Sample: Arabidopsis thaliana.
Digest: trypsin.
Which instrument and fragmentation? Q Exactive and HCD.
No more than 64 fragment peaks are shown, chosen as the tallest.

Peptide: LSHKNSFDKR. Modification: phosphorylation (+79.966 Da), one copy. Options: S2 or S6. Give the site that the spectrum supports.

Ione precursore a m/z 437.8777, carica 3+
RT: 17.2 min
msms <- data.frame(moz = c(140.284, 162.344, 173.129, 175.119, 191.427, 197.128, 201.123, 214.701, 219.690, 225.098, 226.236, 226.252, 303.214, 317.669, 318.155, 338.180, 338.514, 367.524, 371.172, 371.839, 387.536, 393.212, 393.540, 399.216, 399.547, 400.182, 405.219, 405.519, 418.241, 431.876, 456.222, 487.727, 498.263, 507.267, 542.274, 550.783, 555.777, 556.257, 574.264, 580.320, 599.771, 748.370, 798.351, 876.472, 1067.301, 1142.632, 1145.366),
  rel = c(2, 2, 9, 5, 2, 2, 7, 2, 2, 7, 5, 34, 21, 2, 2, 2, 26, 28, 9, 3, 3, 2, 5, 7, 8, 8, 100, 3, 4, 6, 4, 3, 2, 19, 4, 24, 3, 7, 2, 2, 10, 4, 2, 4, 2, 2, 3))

S6 fits b2 at 201.123, y7^2+ at 487.727 and y8^2+ at 556.257; the alternative, S2, fails to. It is on S6, making the peptide LSHKNS(ph)FDKR.

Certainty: almost certain
Peaks accounted for: 405.219: parent-98^3+ | 550.783: y9-98^2+ | 303.214: y2 | 507.267: y8-98^2+ | 599.771: y9^2+ | 371.172: y8^3+ | 173.129: a2 | 400.182: y9^3+ | 556.257: y8^2+ | 225.098: internal-SH | 201.123: b2 | 431.876: parent-18^3+ | 175.119: y1 | 418.241: y3 | 748.370: y6-98 | 876.472: y7-98 | 456.222: b8-98^2+ | 487.727: y7^2+ | 580.320: b5 | 338.180: b3 | 317.669: y5-98^2+